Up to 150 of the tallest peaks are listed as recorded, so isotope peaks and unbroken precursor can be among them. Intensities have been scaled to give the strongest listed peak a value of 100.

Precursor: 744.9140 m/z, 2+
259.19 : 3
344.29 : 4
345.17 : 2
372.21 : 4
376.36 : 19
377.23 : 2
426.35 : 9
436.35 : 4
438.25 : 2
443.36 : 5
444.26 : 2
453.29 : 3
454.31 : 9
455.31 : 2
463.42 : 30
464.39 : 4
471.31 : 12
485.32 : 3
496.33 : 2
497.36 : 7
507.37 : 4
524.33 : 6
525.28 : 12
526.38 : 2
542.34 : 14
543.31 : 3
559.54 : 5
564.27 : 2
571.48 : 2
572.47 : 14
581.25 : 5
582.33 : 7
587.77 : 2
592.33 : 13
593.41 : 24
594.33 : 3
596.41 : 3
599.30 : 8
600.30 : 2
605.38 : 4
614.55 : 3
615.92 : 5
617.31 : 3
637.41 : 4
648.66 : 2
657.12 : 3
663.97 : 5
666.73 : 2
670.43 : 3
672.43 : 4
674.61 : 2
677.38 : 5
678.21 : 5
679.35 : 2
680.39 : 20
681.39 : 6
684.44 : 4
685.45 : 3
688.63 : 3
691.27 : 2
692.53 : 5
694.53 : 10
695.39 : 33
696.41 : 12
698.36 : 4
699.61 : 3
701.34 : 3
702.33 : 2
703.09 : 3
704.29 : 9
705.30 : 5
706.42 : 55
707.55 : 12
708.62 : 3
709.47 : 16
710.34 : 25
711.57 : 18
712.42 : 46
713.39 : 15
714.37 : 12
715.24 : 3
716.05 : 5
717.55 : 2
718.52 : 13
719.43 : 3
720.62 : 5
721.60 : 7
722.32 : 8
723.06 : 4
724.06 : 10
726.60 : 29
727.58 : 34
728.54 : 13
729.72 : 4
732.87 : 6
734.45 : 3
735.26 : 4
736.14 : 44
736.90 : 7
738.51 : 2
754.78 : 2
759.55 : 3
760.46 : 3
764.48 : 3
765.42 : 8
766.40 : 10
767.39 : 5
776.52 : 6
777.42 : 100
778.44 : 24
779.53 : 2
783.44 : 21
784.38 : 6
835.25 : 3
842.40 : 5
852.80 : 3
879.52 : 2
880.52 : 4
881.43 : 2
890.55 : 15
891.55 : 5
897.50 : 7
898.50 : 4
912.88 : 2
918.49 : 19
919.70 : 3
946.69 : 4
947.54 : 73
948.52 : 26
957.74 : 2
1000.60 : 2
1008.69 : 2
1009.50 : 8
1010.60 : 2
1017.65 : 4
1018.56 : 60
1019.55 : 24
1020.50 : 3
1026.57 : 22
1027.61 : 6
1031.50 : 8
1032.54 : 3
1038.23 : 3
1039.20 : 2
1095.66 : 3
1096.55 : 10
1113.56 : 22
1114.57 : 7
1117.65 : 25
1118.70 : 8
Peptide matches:
  SGNIVAGIANESK(tmt) (99%)
PTMs: a TMT 6/10/11-plex tag on K13; Calculated mass: 1487.8147 Da; Precursor error: -0.8 ppm; Explained intensity: 61%; Backbone bonds with an ion: 10 of 12; Protein match: GMP synthase [glutamine-hydrolyzing] (GMPS, P49915); Location: 170-182; Measured neutral mass: 1487.813 Da
Peaks accounted for:
- 259.19: b3
- 372.21: b4
- 376.36: y1
- 377.23: y1 isotope
- 453.29: b5-H2O
- 454.31: b5-NH3
- 455.31: b5-NH3 isotope
- 463.42: y2
- 464.39: y2 isotope
- 471.31: b5
- 524.33: b6-H2O
- 525.28: b6-NH3
- 526.38: b6-NH3 isotope
- 542.34: b6
- 543.31: b6 isotope
- 582.33: b7-NH3
- 592.33: y3
- 599.30: b7
- 600.30: b7 isotope
- 695.39: b8-NH3
- 696.41: b8-NH3 isotope
- 706.42: y4
- 707.55: y4 isotope
- 712.42: b8
- 713.39: b8 isotope
- 736.14: parent-H2O^2
- 765.42: b9-H2O
- 766.40: b9-NH3
- 767.39: b9-NH3 isotope
- 777.42: y5
- 778.44: y5 isotope
- 783.44: b9
- 784.38: b9 isotope
- 879.52: b10-H2O
- 890.55: y6
- 891.55: y6 isotope
- 897.50: b10
- 898.50: b10 isotope
- 947.54: y7
- 948.52: y7 isotope
- 1000.60: y8-H2O
- 1009.50: b11-NH3
- 1010.60: b11-NH3 isotope
- 1018.56: y8
- 1019.55: y8 isotope
- 1026.57: b11
- 1027.61: b11 isotope
- 1096.55: b12-NH3
- 1113.56: b12
- 1114.57: b12 isotope
- 1117.65: y9
- 1118.70: y9 isotope

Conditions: The sample derives from Homo sapiens. The sample: material: GFP-trap pulldown from cultured cells; treatment: GFP-trap pull-down; method: TMT 10plex, high-pH fractionated, SPS-MS3, Proteome Discoverer result file. For digestion, trypsin was used. Acquired with CID fragmentation. Fragment m/z values are accurate only to about 0.5.